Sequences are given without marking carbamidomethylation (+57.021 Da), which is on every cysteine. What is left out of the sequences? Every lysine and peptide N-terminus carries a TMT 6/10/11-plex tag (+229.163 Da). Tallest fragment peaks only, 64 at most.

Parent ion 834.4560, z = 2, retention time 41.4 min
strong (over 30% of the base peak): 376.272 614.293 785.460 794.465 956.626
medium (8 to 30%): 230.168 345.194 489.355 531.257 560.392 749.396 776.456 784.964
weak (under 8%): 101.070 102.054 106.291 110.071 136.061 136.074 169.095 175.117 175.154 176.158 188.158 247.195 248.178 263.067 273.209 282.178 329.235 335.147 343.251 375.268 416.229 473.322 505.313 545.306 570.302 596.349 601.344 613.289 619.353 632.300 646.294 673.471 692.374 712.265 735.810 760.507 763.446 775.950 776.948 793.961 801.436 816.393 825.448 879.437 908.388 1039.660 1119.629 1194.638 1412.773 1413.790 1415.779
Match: DADT[Phospho]PVSIALK
Chance of being right: 0.99
Elemental formula: C65[13C]8H125N14[15N]2O25P; Calculated monoisotopic mass: 1666.8948 Da; Backbone bonds with an ion: 9 of 10; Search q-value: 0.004; Source protein: Probable serine/threonine-protein kinase CA_C1728 (CA_C1728, Q97IC2); Protein positions: 210-220; Protein's organism: Clostridium acetobutylicum; Neutral mass: 1666.897 Da; Termini: one end was not made by the enzyme; Stretches of unproven order: P5-V6
Peak labels:
ion	m/z
y(1)	376.272
y(2)	489.355
y(3)	560.392
y(4)	673.471
y(5)	760.507
y(7)	956.626
b(1)	345.194
b(2)	416.229
b(3)	531.257
b(4)	712.265
b(6)	908.388
y(8)-H3PO4	1039.660
y(8)-H2O	1119.629
b(4)-H3PO4	614.293
b(10)-H3PO4	1194.638
precursor-H3PO4++	785.460
precursor-H2O++	825.448
whole tag	230.168

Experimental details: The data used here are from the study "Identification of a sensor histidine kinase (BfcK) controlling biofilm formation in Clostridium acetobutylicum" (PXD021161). Sample origin: Clostridium acetobutylicum. Phosphoproteomic comparison of Clostridium acetobutylicum strains, including a histidine kinase (bfcK) disruptant that loses biofilm formation, grown in P2 medium. Cells were sampled at 12 h (exponential) and 36 h (solventogenesis) and analysed by TMT-labelled proteomics and phosphoproteomics. Recorded for this sample: medium: P2 fermentation medium. The digestion used trypsin. Spectra from Q Exactive, fragmentation method HCD.